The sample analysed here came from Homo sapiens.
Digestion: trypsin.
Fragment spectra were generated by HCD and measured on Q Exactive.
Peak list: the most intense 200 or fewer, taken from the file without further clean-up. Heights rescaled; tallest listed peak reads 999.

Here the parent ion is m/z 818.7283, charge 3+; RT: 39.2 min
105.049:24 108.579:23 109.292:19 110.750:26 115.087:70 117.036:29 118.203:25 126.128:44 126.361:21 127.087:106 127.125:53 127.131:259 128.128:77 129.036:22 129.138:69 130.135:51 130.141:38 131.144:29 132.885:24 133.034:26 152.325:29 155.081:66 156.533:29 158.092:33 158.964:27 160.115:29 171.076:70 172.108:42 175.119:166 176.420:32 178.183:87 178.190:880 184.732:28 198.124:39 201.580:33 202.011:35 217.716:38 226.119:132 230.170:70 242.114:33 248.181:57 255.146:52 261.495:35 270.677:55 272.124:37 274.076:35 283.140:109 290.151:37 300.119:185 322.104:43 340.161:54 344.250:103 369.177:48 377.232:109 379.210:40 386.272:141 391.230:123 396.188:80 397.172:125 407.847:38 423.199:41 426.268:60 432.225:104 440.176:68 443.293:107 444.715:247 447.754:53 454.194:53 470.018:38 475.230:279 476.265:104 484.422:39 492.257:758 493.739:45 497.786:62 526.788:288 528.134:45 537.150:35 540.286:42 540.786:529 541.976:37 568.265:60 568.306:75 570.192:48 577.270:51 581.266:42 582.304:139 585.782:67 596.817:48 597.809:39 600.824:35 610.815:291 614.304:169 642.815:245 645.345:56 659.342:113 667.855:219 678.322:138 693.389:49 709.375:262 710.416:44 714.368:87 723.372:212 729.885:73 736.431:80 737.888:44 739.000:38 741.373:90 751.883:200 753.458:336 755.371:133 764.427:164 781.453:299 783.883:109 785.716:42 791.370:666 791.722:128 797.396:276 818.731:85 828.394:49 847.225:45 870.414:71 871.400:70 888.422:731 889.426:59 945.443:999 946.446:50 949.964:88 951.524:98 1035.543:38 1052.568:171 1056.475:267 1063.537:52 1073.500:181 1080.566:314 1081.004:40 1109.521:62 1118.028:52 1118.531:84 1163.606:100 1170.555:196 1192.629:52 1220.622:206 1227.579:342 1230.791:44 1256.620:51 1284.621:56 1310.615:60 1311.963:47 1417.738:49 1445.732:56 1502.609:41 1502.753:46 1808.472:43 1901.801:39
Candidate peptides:
#1 (+229.16)-RGPP(+15.99)GAP(+15.99)GEM(+15.99)GPQGPP(+15.99)GEP(+15.99)GFR - 70%
Precursor neutral mass: 2453.163 Da
Ions assigned: 175.119 y1 +R; 379.210 y3 +GF; 492.257 y4 +P(+15.99); 678.322 y6 +GE; 791.370 y7 +P(+15.99); 396.188 y7(2+); 888.422 y8 +P; 444.715 y8(2+); 945.443 y9 +G; 1073.500 y10 +Q; 1170.555 y11 +P; 585.782 y11(2+); 386.272 b1 +(+229.16)-R; 443.293 b2 +G; 270.677 b3(2+) +P; 710.416 b5 +P(+15.99)G; 781.453 b6 +A; 391.230 b6(2+); 447.754 b7(2+) +P(+15.99); 951.524 b8 +G; 476.265 b8(2+); 1080.566 b9 +E; 540.786 b9(2+); 614.304 b10(2+) +M(+15.99); 1284.621 b11 +G; 642.815 b11(2+); 755.371 b13(2+) +PQ; 783.883 b14(2+) +G; 158.092 y1-NH3; 475.230 y4-NH3; 870.414 y8-H2O; 871.400 y8-NH3; 1056.475 y10-NH3; 577.270 y11-NH3(2+); 1310.615 y13-CH4SO; 426.268 b2-NH3; 693.389 b5-NH3; 764.427 b6-NH3; 1063.537 b9-NH3; 1163.606 b10-CH4SO; 1220.622 b11-CH4SO; 1445.732 b13-CH4SO; 1502.753 b14-CH4SO; 753.458 a6; 1052.568 a9; 1256.620 a11; 797.396 precursor-CH4SO(3+); 818.731 precursor(3+); 127.087 GP-CO internal; 155.081 GP internal; 171.076 P(+15.99)G internal; 198.124 PQ-CO internal; 226.119 PQ internal; 242.114 P(+15.99)GA internal; 283.140 GPQ internal; 300.119 P(+15.99)GE internal; 340.161 GPQG internal; 397.172 PP(+15.99)GE internal; 230.170 cleaved tag; 126.128 tag reporter; 127.125 tag reporter; 127.131 tag reporter; 128.128 tag reporter; 129.138 tag reporter; 130.135 tag reporter; 130.141 tag reporter; 131.144 tag reporter; 889.426 y8 iso1; 946.446 y9 iso1